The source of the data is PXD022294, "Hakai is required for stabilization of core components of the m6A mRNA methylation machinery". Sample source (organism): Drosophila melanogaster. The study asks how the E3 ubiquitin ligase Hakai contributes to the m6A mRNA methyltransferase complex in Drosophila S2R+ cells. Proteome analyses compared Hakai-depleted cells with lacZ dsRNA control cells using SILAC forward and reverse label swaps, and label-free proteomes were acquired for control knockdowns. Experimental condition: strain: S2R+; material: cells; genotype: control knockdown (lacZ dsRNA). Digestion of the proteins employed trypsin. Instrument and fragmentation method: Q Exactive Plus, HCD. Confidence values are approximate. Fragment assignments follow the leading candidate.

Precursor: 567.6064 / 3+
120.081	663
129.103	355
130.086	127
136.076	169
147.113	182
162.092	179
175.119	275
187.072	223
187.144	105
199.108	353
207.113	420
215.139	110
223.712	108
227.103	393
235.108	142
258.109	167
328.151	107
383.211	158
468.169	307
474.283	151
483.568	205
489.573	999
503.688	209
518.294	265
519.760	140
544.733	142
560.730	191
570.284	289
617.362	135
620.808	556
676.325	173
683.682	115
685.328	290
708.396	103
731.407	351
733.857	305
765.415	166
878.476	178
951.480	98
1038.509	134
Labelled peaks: 120.081 (immonium F) | 175.119 (y1) | 199.108 (internal PE-CO) | 207.113 (a2) | 227.103 (internal PE) | 235.108 (b2) | 328.151 (internal PET) | 383.211 (y6++) | 474.283 (y3) | 489.573 (y13+++) | 519.760 (y9++) | 570.284 (y10++) | 620.808 (y11++) | 676.325 (y12-H2O++) | 685.328 (y12++) | 708.396 (y5) | 733.857 (y13++) | 765.415 (y6) | 951.480 (y8) | 1038.509 (y9)
Rank 1: FSPETTSGEGPHWLR (0.99)
Modified residues: none; Calculated mass: 1699.7954 Da; Error: +1.1 ppm; Cleavages seen: 10 of 14; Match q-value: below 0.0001; Protein match: Ero1-like protein (Ero1L, Q9V3A6); Residues: 302-316; Measured neutral mass: 1699.797 Da
Further peaks fit a co-eluting peptide: ADAFNVEITR/2 at m/z 568.29, with 187.072 (b2) | 258.109 (b3) | 518.294 (y4) | 617.362 (y5) | 731.407 (y6) | 878.476 (y7)